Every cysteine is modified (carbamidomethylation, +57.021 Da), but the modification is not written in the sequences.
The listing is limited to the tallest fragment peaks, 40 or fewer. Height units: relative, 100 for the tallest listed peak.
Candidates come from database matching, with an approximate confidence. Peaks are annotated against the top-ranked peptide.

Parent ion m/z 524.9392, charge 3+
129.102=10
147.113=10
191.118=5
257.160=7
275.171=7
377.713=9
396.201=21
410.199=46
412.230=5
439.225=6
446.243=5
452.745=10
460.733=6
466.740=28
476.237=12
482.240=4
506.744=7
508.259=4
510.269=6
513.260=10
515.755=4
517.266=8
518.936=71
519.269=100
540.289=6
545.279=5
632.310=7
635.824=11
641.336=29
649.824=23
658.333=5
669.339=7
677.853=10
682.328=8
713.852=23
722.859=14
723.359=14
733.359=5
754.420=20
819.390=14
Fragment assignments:
y1-H2O: 129.102
y1: 147.113
a2: 191.118
y2-H2O: 257.160
y2: 275.171
y6²⁺: 377.713
b7²⁺: 410.199
y3: 412.230
y7²⁺: 446.243
b8²⁺: 466.740
b9-H2O²⁺: 508.259
b9²⁺: 517.266
precursor-H2O³⁺: 518.936
b5: 519.269
y4: 540.289
y5: 641.336
b11²⁺: 649.824
y11-NH3²⁺: 669.339
y11²⁺: 677.853
b6: 682.328
b12²⁺: 713.852
y6: 754.420
b7: 819.390
Likeliest peptide: AFSRGYHLTQHQK
Confidence in the match: very strong
Molecular formula: C70H105N23O19 | Theoretical neutral mass: 1571.7957 Da | Error: +0.0 ppm | Matched intensity: 75% | Neutral mass: 1571.796 Da

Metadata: The sample: run type: standard. The spectra were recorded with HCD fragmentation. No biological sample was used; the peptides were synthesised.